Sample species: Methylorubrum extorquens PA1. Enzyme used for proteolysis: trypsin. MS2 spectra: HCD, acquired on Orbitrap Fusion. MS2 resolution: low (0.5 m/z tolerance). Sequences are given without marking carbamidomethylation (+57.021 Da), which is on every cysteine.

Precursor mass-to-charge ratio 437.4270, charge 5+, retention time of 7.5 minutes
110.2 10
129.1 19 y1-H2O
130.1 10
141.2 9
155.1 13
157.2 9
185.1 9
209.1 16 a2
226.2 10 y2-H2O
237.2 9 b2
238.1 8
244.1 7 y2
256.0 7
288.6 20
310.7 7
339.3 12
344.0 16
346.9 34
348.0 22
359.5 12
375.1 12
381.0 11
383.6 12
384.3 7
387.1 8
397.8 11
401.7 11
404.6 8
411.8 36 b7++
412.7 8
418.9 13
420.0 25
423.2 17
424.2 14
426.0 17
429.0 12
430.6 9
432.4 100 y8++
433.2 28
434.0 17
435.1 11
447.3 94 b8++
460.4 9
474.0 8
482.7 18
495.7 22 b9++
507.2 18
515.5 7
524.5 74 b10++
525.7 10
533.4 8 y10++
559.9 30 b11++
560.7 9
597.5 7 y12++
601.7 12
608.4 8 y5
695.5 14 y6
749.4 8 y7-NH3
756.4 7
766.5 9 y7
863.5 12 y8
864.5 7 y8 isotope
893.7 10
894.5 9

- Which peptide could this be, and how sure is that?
  1) HVQRGDEAPGATTPASHRAPK - confident